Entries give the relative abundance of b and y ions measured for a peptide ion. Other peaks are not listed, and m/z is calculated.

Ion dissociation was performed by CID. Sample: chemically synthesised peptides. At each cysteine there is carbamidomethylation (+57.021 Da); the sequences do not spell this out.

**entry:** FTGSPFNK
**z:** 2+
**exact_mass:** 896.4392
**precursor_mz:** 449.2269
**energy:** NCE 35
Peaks
x = 147.113, h = 1, ion = y1+
x = 249.123, h = 36, ion = b2+
x = 253.142, h = 1, ion = y4++
x = 261.156, h = 1, ion = y2+
x = 296.658, h = 1, ion = y5++
x = 306.145, h = 1, ion = b3+
x = 325.169, h = 1, ion = y6++
x = 393.177, h = 6, ion = b4+
x = 408.224, h = 1, ion = y3+
x = 490.230, h = 1, ion = b5+
x = 505.277, h = 13, ion = y4+
x = 592.309, h = 3, ion = y5+
x = 637.298, h = 1, ion = b6+
x = 649.330, h = 100, ion = y6+
x = 750.378, h = 9, ion = y7+
x = 751.341, h = 5, ion = b7+

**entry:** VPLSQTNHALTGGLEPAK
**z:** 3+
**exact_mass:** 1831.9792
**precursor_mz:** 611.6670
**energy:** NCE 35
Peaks
x = 197.128, h = 4, ion = b2+
x = 218.150, h = 1, ion = y2+
x = 279.168, h = 1, ion = y5++
x = 310.213, h = 3, ion = b3+
x = 315.203, h = 14, ion = y3+
x = 336.190, h = 1, ion = y7++
x = 386.714, h = 3, ion = y8++
x = 397.245, h = 2, ion = b4+
x = 439.230, h = 24, ion = b8++
x = 443.256, h = 1, ion = y9++
x = 444.245, h = 3, ion = y4+
x = 474.749, h = 63, ion = b9++
x = 525.303, h = 3, ion = b5+
x = 531.291, h = 34, ion = b10++
x = 547.304, h = 5, ion = y11++
x = 557.329, h = 3, ion = y5+
x = 581.814, h = 17, ion = b11++
x = 604.325, h = 1, ion = y12++
x = 614.351, h = 1, ion = y6+
x = 626.351, h = 1, ion = b6+
x = 638.836, h = 6, ion = b13++
x = 654.849, h = 9, ion = y13++
x = 671.372, h = 35, ion = y7+
x = 695.378, h = 5, ion = b14++
x = 718.878, h = 8, ion = y14++
x = 740.394, h = 4, ion = b7+
x = 759.899, h = 18, ion = b15++
x = 762.394, h = 72, ion = y15++
x = 772.420, h = 55, ion = y8+
x = 808.426, h = 1, ion = b16++
x = 818.936, h = 100, ion = y16++
x = 843.944, h = 3, ion = b17++
x = 867.463, h = 47, ion = y17++
x = 877.453, h = 5, ion = b8+
x = 885.504, h = 40, ion = y9+
x = 948.490, h = 3, ion = b9+
x = 956.541, h = 10, ion = y10+
x = 1061.574, h = 3, ion = b10+
x = 1093.600, h = 1, ion = y11+
x = 1162.621, h = 1, ion = b11+
x = 1207.643, h = 1, ion = y12+
x = 1219.643, h = 1, ion = b12+
x = 1276.664, h = 1, ion = b13+
x = 1308.691, h = 1, ion = y13+
x = 1389.749, h = 1, ion = b14+
x = 1436.749, h = 1, ion = y14+
x = 1523.781, h = 1, ion = y15+

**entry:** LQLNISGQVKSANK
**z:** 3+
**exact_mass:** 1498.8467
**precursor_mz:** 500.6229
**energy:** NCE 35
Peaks
x = 147.113, h = 1, ion = y1+
x = 166.600, h = 1, ion = y3++
x = 210.116, h = 1, ion = y4++
x = 242.150, h = 23, ion = b2+
x = 261.156, h = 1, ion = y2+
x = 274.164, h = 1, ion = y5++
x = 332.193, h = 1, ion = y3+
x = 355.234, h = 4, ion = b3+
x = 387.727, h = 1, ion = y7++
x = 416.238, h = 3, ion = y8++
x = 419.225, h = 2, ion = y4+
x = 459.754, h = 14, ion = y9++
x = 469.277, h = 2, ion = b4+
x = 516.296, h = 4, ion = y10++
x = 541.322, h = 1, ion = b10++
x = 547.320, h = 1, ion = y5+
x = 573.317, h = 21, ion = y11++
x = 582.361, h = 2, ion = b5+
x = 620.356, h = 1, ion = b12++
x = 629.859, h = 100, ion = y12++
x = 646.388, h = 1, ion = y6+
x = 669.393, h = 1, ion = b6+
x = 677.378, h = 1, ion = b13++
x = 693.889, h = 10, ion = y13++
x = 726.414, h = 1, ion = b7+
x = 774.447, h = 1, ion = y7+
x = 831.468, h = 1, ion = y8+
x = 854.473, h = 1, ion = b8+
x = 918.500, h = 1, ion = y9+
x = 953.541, h = 1, ion = b9+
x = 1031.584, h = 1, ion = y10+
x = 1145.627, h = 1, ion = y11+

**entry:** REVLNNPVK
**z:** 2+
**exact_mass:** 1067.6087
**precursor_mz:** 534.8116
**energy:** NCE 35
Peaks
x = 229.142, h = 2, ion = y4++
x = 246.181, h = 1, ion = y2+
x = 249.655, h = 1, ion = b4++
x = 286.151, h = 2, ion = b2+
x = 286.164, h = 2, ion = y5++
x = 306.677, h = 2, ion = b5++
x = 343.234, h = 16, ion = y3+
x = 363.698, h = 26, ion = b6++
x = 385.219, h = 6, ion = b3+
x = 392.240, h = 1, ion = y7++
x = 412.225, h = 9, ion = b7++
x = 457.277, h = 3, ion = y4+
x = 461.759, h = 2, ion = b8++
x = 498.303, h = 10, ion = b4+
x = 571.320, h = 2, ion = y5+
x = 612.346, h = 14, ion = b5+
x = 684.404, h = 2, ion = y6+
x = 726.389, h = 100, ion = b6+
x = 783.472, h = 3, ion = y7+
x = 823.442, h = 1, ion = b7+
x = 912.515, h = 4, ion = y8+
x = 922.510, h = 36, ion = b8+

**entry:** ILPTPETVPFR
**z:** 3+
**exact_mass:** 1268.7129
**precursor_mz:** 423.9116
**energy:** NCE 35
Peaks
x = 175.119, h = 19, ion = y1+
x = 210.124, h = 59, ion = y3++
x = 227.175, h = 25, ion = b2+
x = 259.658, h = 5, ion = y4++
x = 310.182, h = 10, ion = y5++
x = 322.187, h = 5, ion = y2+
x = 324.228, h = 1, ion = b3+
x = 374.703, h = 1, ion = y6++
x = 419.240, h = 100, ion = y3+
x = 425.276, h = 1, ion = b4+
x = 473.753, h = 1, ion = y8++
x = 518.309, h = 7, ion = y4+
x = 522.280, h = 12, ion = y9++
x = 522.329, h = 12, ion = b5+
x = 578.822, h = 3, ion = y10++
x = 619.356, h = 7, ion = y5+
x = 651.371, h = 1, ion = b6+
x = 748.399, h = 1, ion = y6+
x = 752.419, h = 1, ion = b7+
x = 851.487, h = 1, ion = b8+

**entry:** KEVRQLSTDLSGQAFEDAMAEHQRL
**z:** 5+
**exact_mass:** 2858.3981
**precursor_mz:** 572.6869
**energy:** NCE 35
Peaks
x = 179.110, h = 1, ion = b3++
x = 185.112, h = 1, ion = y4+++
x = 214.462, h = 1, ion = b5+++
x = 228.126, h = 1, ion = y5+++
x = 252.157, h = 1, ion = b6+++
x = 257.161, h = 1, ion = b4++
x = 258.145, h = 1, ion = b2+
x = 277.164, h = 2, ion = y4++
x = 281.168, h = 1, ion = b7+++
x = 288.203, h = 1, ion = y2+
x = 295.485, h = 1, ion = y7+++
x = 319.164, h = 1, ion = y8+++
x = 353.193, h = 1, ion = b9+++
x = 357.213, h = 1, ion = b3+
x = 357.506, h = 1, ion = y9+++
x = 377.204, h = 3, ion = y6++
x = 377.732, h = 1, ion = b6++
x = 400.521, h = 1, ion = y10+++
x = 416.262, h = 1, ion = y3+
x = 419.898, h = 6, ion = b11+++
x = 421.248, h = 1, ion = b7++
x = 438.905, h = 8, ion = b12+++
x = 442.724, h = 2, ion = y7++
x = 478.243, h = 6, ion = y8++
x = 513.314, h = 1, ion = b4+
x = 515.909, h = 8, ion = y13+++
x = 529.285, h = 39, ion = b9++
x = 534.916, h = 12, ion = y14+++
x = 535.756, h = 33, ion = y9++
x = 553.320, h = 3, ion = y4+
x = 554.293, h = 14, ion = b15+++
x = 563.927, h = 3, ion = y15+++
x = 585.828, h = 25, ion = b10++
x = 597.307, h = 5, ion = b16+++
x = 600.277, h = 41, ion = y10++
x = 629.344, h = 47, ion = b11++
x = 639.964, h = 2, ion = y17+++
x = 641.373, h = 1, ion = b5+
x = 657.854, h = 18, ion = b12++
x = 673.646, h = 100, ion = y18+++
x = 673.812, h = 100, ion = y11++
x = 682.363, h = 9, ion = y5+
x = 703.009, h = 1, ion = b19+++
x = 709.330, h = 71, ion = y12++
x = 721.884, h = 51, ion = b13++
x = 726.688, h = 1, ion = b20+++
x = 740.351, h = 1, ion = y20+++
x = 753.400, h = 1, ion = y6+
x = 754.457, h = 1, ion = b6+
x = 757.402, h = 64, ion = b14++
x = 773.359, h = 12, ion = y13++
x = 783.038, h = 1, ion = y21+++
x = 801.870, h = 8, ion = y14++
x = 815.389, h = 1, ion = b22+++
x = 830.936, h = 5, ion = b15++
x = 835.071, h = 1, ion = y22+++
x = 841.489, h = 1, ion = b7+
x = 845.386, h = 4, ion = y15++
x = 884.441, h = 1, ion = y7+
x = 895.458, h = 1, ion = b16++
x = 942.537, h = 1, ion = b8+
x = 952.971, h = 1, ion = b17++
x = 955.478, h = 1, ion = y8+
x = 959.442, h = 1, ion = y17++
x = 988.490, h = 1, ion = b18++
x = 1053.481, h = 1, ion = y19++
x = 1057.564, h = 1, ion = b9+
x = 1070.505, h = 1, ion = y9+
x = 1089.528, h = 1, ion = b20++
x = 1110.024, h = 1, ion = y20++
x = 1170.648, h = 1, ion = b10+
x = 1199.547, h = 1, ion = y10+
x = 1222.579, h = 1, ion = b22++
x = 1257.680, h = 1, ion = b11+
x = 1286.608, h = 1, ion = b23++

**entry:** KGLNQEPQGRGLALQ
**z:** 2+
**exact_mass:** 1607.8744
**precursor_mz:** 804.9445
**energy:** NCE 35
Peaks
x = 260.160, h = 4, ion = y2+
x = 299.208, h = 1, ion = b3+
x = 331.198, h = 2, ion = y3+
x = 384.206, h = 1, ion = b7++
x = 413.251, h = 5, ion = b4+
x = 444.282, h = 1, ion = y4+
x = 448.235, h = 1, ion = b8++
x = 470.272, h = 1, ion = y9++
x = 501.303, h = 2, ion = y5+
x = 541.309, h = 4, ion = b5+
x = 554.797, h = 2, ion = b10++
x = 583.307, h = 3, ion = b11++
x = 639.849, h = 19, ion = b12++
x = 657.404, h = 3, ion = y6+
x = 670.352, h = 27, ion = b6+
x = 675.368, h = 33, ion = b13++
x = 712.386, h = 1, ion = y13++
x = 714.426, h = 19, ion = y7+
x = 731.910, h = 93, ion = b14++
x = 740.897, h = 12, ion = y14++
x = 767.405, h = 1, ion = b7+
x = 842.484, h = 3, ion = y8+
x = 895.463, h = 6, ion = b8+
x = 939.537, h = 100, ion = y9+
x = 952.485, h = 2, ion = b9+
x = 1068.580, h = 18, ion = y10+
x = 1108.586, h = 8, ion = b10+
x = 1165.607, h = 1, ion = b11+
x = 1196.638, h = 9, ion = y11+
x = 1278.691, h = 3, ion = b12+
x = 1310.681, h = 7, ion = y12+
x = 1349.728, h = 2, ion = b13+
x = 1423.765, h = 2, ion = y13+
x = 1462.812, h = 3, ion = b14+
x = 1480.787, h = 8, ion = y14+

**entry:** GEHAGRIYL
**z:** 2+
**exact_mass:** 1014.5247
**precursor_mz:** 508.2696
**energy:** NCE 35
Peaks
x = 187.071, h = 1, ion = b2+
x = 198.087, h = 1, ion = b4++
x = 295.165, h = 7, ion = y2+
x = 304.649, h = 3, ion = b6++
x = 311.190, h = 1, ion = y5++
x = 324.130, h = 13, ion = b3+
x = 346.708, h = 1, ion = y6++
x = 361.191, h = 7, ion = b7++
x = 395.167, h = 11, ion = b4+
x = 408.249, h = 1, ion = y3+
x = 415.238, h = 100, ion = y7++
x = 442.722, h = 46, ion = b8++
x = 452.189, h = 8, ion = b5+
x = 479.759, h = 1, ion = y8++
x = 564.350, h = 1, ion = y4+
x = 608.290, h = 3, ion = b6+
x = 621.372, h = 28, ion = y5+
x = 692.409, h = 31, ion = y6+
x = 721.374, h = 10, ion = b7+
x = 829.468, h = 3, ion = y7+
x = 884.437, h = 2, ion = b8+

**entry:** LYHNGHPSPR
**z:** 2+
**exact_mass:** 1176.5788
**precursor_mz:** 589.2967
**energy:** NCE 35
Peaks
x = 175.119, h = 1, ion = y1+
x = 272.172, h = 5, ion = y2+
x = 277.155, h = 1, ion = b2+
x = 293.143, h = 1, ion = b5++
x = 297.161, h = 1, ion = y5++
x = 325.672, h = 1, ion = y6++
x = 359.204, h = 4, ion = y3+
x = 382.694, h = 3, ion = y7++
x = 414.214, h = 16, ion = b3+
x = 451.223, h = 100, ion = y8++
x = 453.714, h = 1, ion = b8++
x = 456.257, h = 62, ion = y4+
x = 502.241, h = 1, ion = b9++
x = 528.257, h = 8, ion = b4+
x = 532.755, h = 17, ion = y9++
x = 585.278, h = 1, ion = b5+
x = 593.315, h = 1, ion = y5+
x = 650.337, h = 20, ion = y6+
x = 722.337, h = 40, ion = b6+
x = 764.380, h = 35, ion = y7+
x = 819.390, h = 2, ion = b7+
x = 901.439, h = 10, ion = y8+
x = 906.422, h = 3, ion = b8+
x = 1003.474, h = 1, ion = b9+
x = 1064.502, h = 1, ion = y9+

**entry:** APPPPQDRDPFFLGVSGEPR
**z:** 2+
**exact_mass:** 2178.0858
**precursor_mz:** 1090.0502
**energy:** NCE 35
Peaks
x = 363.203, h = 1, ion = b4+
x = 401.214, h = 1, ion = y3+
x = 458.236, h = 1, ion = y4+
x = 460.255, h = 1, ion = b5+
x = 536.265, h = 2, ion = b10++
x = 545.268, h = 1, ion = y5+
x = 588.314, h = 1, ion = b6+
x = 603.319, h = 1, ion = y11++
x = 683.333, h = 1, ion = b12++
x = 701.358, h = 3, ion = y7+
x = 703.341, h = 4, ion = b7+
x = 738.883, h = 14, ion = y13++
x = 739.875, h = 4, ion = b13++
x = 768.386, h = 1, ion = b14++
x = 796.397, h = 1, ion = y14++
x = 814.442, h = 2, ion = y8+
x = 859.442, h = 3, ion = b8+
x = 860.426, h = 2, ion = y15++
x = 861.436, h = 1, ion = b16++
x = 889.947, h = 1, ion = b17++
x = 908.952, h = 2, ion = y16++
x = 954.468, h = 1, ion = b18++
x = 957.479, h = 21, ion = y17++
x = 961.510, h = 2, ion = y9+
x = 974.469, h = 76, ion = b9+
x = 1002.994, h = 1, ion = b19++
x = 1054.532, h = 4, ion = y19++
x = 1108.579, h = 1, ion = y10+
x = 1205.631, h = 100, ion = y11+
x = 1218.590, h = 1, ion = b11+
x = 1320.658, h = 5, ion = y12+
x = 1365.659, h = 1, ion = b12+
x = 1476.759, h = 13, ion = y13+
x = 1478.743, h = 5, ion = b13+
x = 1535.764, h = 1, ion = b14+
x = 1591.786, h = 1, ion = y14+
x = 1634.833, h = 1, ion = b15+
x = 1719.845, h = 1, ion = y15+
x = 1721.865, h = 1, ion = b16+
x = 1778.886, h = 1, ion = b17+
x = 1816.898, h = 1, ion = y16+
x = 1907.929, h = 11, ion = b18+
x = 1913.950, h = 4, ion = y17+

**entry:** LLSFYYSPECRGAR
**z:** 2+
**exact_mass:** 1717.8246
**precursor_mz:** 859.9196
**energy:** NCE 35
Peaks
x = 246.156, h = 1, ion = y2+
x = 303.178, h = 17, ion = y3+
x = 314.207, h = 8, ion = b3+
x = 423.206, h = 6, ion = y7++
x = 459.279, h = 9, ion = y4+
x = 461.276, h = 3, ion = b4+
x = 466.722, h = 15, ion = y8++
x = 548.254, h = 10, ion = y9++
x = 619.309, h = 100, ion = y5+
x = 624.339, h = 7, ion = b5+
x = 629.785, h = 15, ion = y10++
x = 703.320, h = 27, ion = y11++
x = 708.834, h = 4, ion = b11++
x = 746.836, h = 34, ion = y12++
x = 748.352, h = 4, ion = y6+
x = 772.864, h = 3, ion = b13++
x = 787.403, h = 9, ion = b6+
x = 803.378, h = 26, ion = y13++
x = 845.405, h = 96, ion = y7+
x = 874.435, h = 9, ion = b7+
x = 932.437, h = 26, ion = y8+
x = 971.487, h = 1, ion = b8+
x = 1095.500, h = 19, ion = y9+
x = 1100.530, h = 13, ion = b9+
x = 1258.563, h = 6, ion = y10+
x = 1260.561, h = 2, ion = b10+
x = 1405.632, h = 1, ion = y11+
x = 1416.662, h = 14, ion = b11+
x = 1473.683, h = 3, ion = b12+
x = 1492.664, h = 4, ion = y12+
x = 1544.720, h = 31, ion = b13+

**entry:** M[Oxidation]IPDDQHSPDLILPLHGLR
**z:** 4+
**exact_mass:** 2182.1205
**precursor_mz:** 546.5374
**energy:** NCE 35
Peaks
x = 161.433, h = 1, ion = y4+++
x = 173.116, h = 3, ion = y3++
x = 175.119, h = 5, ion = y1+
x = 199.127, h = 3, ion = y5+++
x = 231.478, h = 2, ion = y6+++
x = 241.645, h = 6, ion = y4++
x = 261.127, h = 97, ion = b2+
x = 269.173, h = 1, ion = y7+++
x = 288.203, h = 3, ion = y2+
x = 298.187, h = 1, ion = y5++
x = 345.224, h = 10, ion = y3+
x = 346.714, h = 57, ion = y6++
x = 358.180, h = 6, ion = b3+
x = 382.905, h = 4, ion = y10+++
x = 403.256, h = 21, ion = y7++
x = 415.256, h = 17, ion = y11+++
x = 427.179, h = 6, ion = b7++
x = 444.266, h = 6, ion = y12+++
x = 459.798, h = 4, ion = y8++
x = 470.695, h = 22, ion = b8++
x = 473.206, h = 9, ion = b4+
x = 482.283, h = 36, ion = y4+
x = 489.953, h = 13, ion = y13+++
x = 516.340, h = 31, ion = y9++
x = 519.221, h = 22, ion = b9++
x = 532.639, h = 88, ion = y14+++
x = 570.981, h = 31, ion = y15+++
x = 573.853, h = 4, ion = y10++
x = 576.735, h = 7, ion = b10++
x = 588.233, h = 29, ion = b5+
x = 595.367, h = 9, ion = y5+
x = 609.323, h = 20, ion = y16+++
x = 613.642, h = 7, ion = b16+++
x = 622.380, h = 60, ion = y11++
x = 633.277, h = 21, ion = b11++
x = 665.896, h = 11, ion = y12++
x = 670.344, h = 5, ion = b18+++
x = 679.369, h = 17, ion = y18+++
x = 689.819, h = 48, ion = b12++
x = 692.420, h = 100, ion = y6+
x = 716.292, h = 4, ion = b6+
x = 734.425, h = 14, ion = y13++
x = 746.361, h = 21, ion = b13++
x = 798.454, h = 3, ion = y14++
x = 805.504, h = 18, ion = y7+
x = 853.351, h = 1, ion = b7+
x = 855.968, h = 3, ion = y15++
x = 913.481, h = 1, ion = y16++
x = 918.588, h = 3, ion = y8+
x = 940.383, h = 2, ion = b8+
x = 1018.550, h = 1, ion = y18++
x = 1031.672, h = 1, ion = y9+
x = 1037.436, h = 1, ion = b9+
x = 1243.752, h = 1, ion = y11+
x = 1378.631, h = 1, ion = b12+

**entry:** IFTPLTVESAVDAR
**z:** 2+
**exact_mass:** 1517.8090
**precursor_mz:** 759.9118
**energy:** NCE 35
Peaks
x = 246.156, h = 12, ion = y2+
x = 261.160, h = 9, ion = b2+
x = 361.183, h = 7, ion = y3+
x = 362.207, h = 22, ion = b3+
x = 423.719, h = 1, ion = y8++
x = 459.260, h = 1, ion = b4+
x = 460.251, h = 6, ion = y4+
x = 474.243, h = 1, ion = y9++
x = 531.289, h = 8, ion = y5+
x = 572.344, h = 4, ion = b5+
x = 579.312, h = 100, ion = y11++
x = 618.321, h = 16, ion = y6+
x = 629.836, h = 86, ion = y12++
x = 673.392, h = 4, ion = b6+
x = 703.370, h = 3, ion = y13++
x = 747.363, h = 24, ion = y7+
x = 772.460, h = 2, ion = b7+
x = 846.432, h = 18, ion = y8+
x = 901.503, h = 5, ion = b8+
x = 947.479, h = 25, ion = y9+
x = 988.535, h = 2, ion = b9+
x = 1059.572, h = 3, ion = b10+
x = 1060.563, h = 10, ion = y10+
x = 1157.616, h = 81, ion = y11+
x = 1158.641, h = 46, ion = b11+
x = 1258.664, h = 25, ion = y12+
x = 1273.667, h = 4, ion = b12+
x = 1344.705, h = 1, ion = b13+
x = 1405.732, h = 1, ion = y13+

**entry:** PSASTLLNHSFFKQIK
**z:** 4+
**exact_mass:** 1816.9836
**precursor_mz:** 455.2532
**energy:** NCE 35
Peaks
x = 147.113, h = 1, ion = y1+
x = 172.788, h = 1, ion = y4+++
x = 185.092, h = 6, ion = b2+
x = 194.631, h = 1, ion = y3++
x = 256.129, h = 3, ion = b3+
x = 260.197, h = 2, ion = y2+
x = 270.834, h = 1, ion = y6+++
x = 299.845, h = 1, ion = y7+++
x = 332.213, h = 2, ion = y5++
x = 343.161, h = 2, ion = b4+
x = 345.531, h = 4, ion = y8+++
x = 383.545, h = 13, ion = y9+++
x = 388.255, h = 4, ion = y3+
x = 405.747, h = 4, ion = y6++
x = 421.240, h = 31, ion = y10+++
x = 444.209, h = 23, ion = b5+
x = 449.263, h = 17, ion = y7++
x = 458.935, h = 1, ion = y11+++
x = 461.243, h = 1, ion = b9++
x = 477.586, h = 1, ion = b13+++
x = 492.617, h = 5, ion = y12+++
x = 516.350, h = 6, ion = y4+
x = 517.793, h = 14, ion = y8++
x = 545.307, h = 21, ion = y14+++
x = 557.293, h = 26, ion = b6+
x = 557.967, h = 11, ion = b15+++
x = 574.814, h = 80, ion = y9++
x = 631.356, h = 100, ion = y10++
x = 651.828, h = 2, ion = b12++
x = 663.419, h = 2, ion = y5+
x = 670.377, h = 3, ion = b7+
x = 687.898, h = 7, ion = y11++
x = 715.875, h = 2, ion = b13++
x = 738.422, h = 5, ion = y12++
x = 781.938, h = 17, ion = y13++
x = 784.420, h = 1, ion = b8+
x = 810.487, h = 2, ion = y6+
x = 836.446, h = 1, ion = b15++
x = 897.519, h = 3, ion = y7+
x = 921.479, h = 1, ion = b9+
x = 1034.578, h = 1, ion = y8+
x = 1148.621, h = 1, ion = y9+
x = 1302.648, h = 1, ion = b12+